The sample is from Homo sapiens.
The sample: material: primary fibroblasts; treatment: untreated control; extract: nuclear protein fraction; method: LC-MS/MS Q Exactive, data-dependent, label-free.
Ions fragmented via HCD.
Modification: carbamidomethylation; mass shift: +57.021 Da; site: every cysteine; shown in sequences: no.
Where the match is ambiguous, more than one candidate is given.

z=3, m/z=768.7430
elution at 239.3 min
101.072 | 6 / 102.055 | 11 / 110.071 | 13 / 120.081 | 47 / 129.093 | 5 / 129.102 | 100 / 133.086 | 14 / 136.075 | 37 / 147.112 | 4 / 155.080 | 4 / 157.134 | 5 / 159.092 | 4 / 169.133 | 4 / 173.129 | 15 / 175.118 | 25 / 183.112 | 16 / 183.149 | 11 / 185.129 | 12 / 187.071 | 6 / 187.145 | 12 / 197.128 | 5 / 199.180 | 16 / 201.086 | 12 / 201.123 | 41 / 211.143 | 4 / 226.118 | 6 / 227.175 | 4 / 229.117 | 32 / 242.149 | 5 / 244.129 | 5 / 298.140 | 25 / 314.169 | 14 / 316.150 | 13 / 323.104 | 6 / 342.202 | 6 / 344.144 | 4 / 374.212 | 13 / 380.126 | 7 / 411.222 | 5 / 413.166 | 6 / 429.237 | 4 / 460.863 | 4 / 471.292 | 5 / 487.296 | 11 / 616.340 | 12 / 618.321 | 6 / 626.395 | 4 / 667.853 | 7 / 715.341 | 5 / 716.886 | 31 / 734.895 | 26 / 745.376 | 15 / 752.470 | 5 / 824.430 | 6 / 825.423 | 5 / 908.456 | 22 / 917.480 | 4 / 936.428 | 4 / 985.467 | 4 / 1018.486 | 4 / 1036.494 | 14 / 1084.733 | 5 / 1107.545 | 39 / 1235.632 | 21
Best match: LDLDSIIAEVKAQYEEIAQR (prob. 0.99)
PTMs: none | Molecular formula: C101H166N26O35 | Backbone bonds with an ion: 13 of 19 | Observed mass: 2303.207 Da | Order taken from the database: L1-D2, D4-I6, I7-E9, A18-Q19
Marked peaks:
101.072 | 6 = Q immonium / 102.055 | 11 = E immonium / 110.071 | 13 = unassigned / 120.081 | 47 = unassigned / 129.093 | 5 = unassigned / 129.102 | 100 = unassigned / 133.086 | 14 = unassigned / 136.075 | 37 = Y immonium / 147.112 | 4 = unassigned / 155.080 | 4 = unassigned / 157.134 | 5 = unassigned / 159.092 | 4 = unassigned / 169.133 | 4 = unassigned / 173.129 | 15 = unassigned / 175.118 | 25 = y1 / 183.112 | 16 = unassigned / 183.149 | 11 = unassigned / 185.129 | 12 = unassigned / 187.071 | 6 = unassigned / 187.145 | 12 = unassigned / 197.128 | 5 = unassigned / 199.180 | 16 = unassigned / 201.086 | 12 = unassigned / 201.123 | 41 = a2 / 211.143 | 4 = unassigned / 226.118 | 6 = unassigned / 227.175 | 4 = unassigned / 229.117 | 32 = b2 / 242.149 | 5 = unassigned / 244.129 | 5 = unassigned / 298.140 | 25 = int LDS-H2O / 314.169 | 14 = int IAE / 316.150 | 13 = int LDS / 323.104 | 6 = unassigned / 342.202 | 6 = b3 / 344.144 | 4 = int DLD / 374.212 | 13 = y3 / 380.126 | 7 = unassigned / 411.222 | 5 = unassigned / 413.166 | 6 = unassigned / 429.237 | 4 = unassigned / 460.863 | 4 = unassigned / 471.292 | 5 = unassigned / 487.296 | 11 = y4 / 616.340 | 12 = y5 / 618.321 | 6 = y10++ / 626.395 | 4 = unassigned / 667.853 | 7 = y11++ / 715.341 | 5 = unassigned / 716.886 | 31 = unassigned / 734.895 | 26 = unassigned / 745.376 | 15 = y6 / 752.470 | 5 = unassigned / 824.430 | 6 = y14++ / 825.423 | 5 = unassigned / 908.456 | 22 = y7 / 917.480 | 4 = unassigned / 936.428 | 4 = unassigned / 985.467 | 4 = unassigned / 1018.486 | 4 = y8-H2O / 1036.494 | 14 = y8 / 1084.733 | 5 = unassigned / 1107.545 | 39 = y9 / 1235.632 | 21 = y10